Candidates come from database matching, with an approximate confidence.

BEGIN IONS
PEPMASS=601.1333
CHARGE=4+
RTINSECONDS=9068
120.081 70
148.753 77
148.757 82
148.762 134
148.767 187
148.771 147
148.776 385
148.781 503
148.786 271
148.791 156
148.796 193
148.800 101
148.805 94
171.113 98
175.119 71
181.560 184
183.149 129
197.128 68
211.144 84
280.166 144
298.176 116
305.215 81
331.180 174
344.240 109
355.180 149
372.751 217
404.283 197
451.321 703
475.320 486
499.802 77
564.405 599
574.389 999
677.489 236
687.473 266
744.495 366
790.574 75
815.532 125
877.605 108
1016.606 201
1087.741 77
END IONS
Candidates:
  [TMTpro]-VAVLGASGGIGQPLSLLLK[TMTpro] [99%]
Chemical formula: C98[13C]14H195N23[15N]4O29 | Bonds covered: 13 of 18 | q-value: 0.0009 | Source protein: Malate dehydrogenase, mitochondrial (MDH2, P40926) | Protein positions: 27-45 | Organism: Homo sapiens | Order not fixed by the main ion series: S7-G9, I10-Q12, P13-L14
Peak annotations:
b3: 574.389
y1: 451.321
y2: 564.405
b2: 475.320
b5: 744.495
b4: 687.473
y3: 677.489
b9: 1016.606
b1: 404.283
PLS-H2O internal: 280.166
PL-CO internal: 183.149
b6: 815.532
PLS internal: 298.176
y5: 877.605
AV internal: 171.113
PL internal: 211.144
cleaved tag: 305.215
y7: 1087.741
y4: 790.574

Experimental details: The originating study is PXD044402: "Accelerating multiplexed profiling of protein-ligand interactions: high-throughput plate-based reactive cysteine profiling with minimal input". The sample under study is from Homo sapiens. Experimental condition: strain: HEK293T; material: cell lysate; extract: DBIA-labelled cysteine peptides, streptavidin enrichment. Digestion enzyme: trypsin. MS/MS on Orbitrap Eclipse, fragmentation by HCD.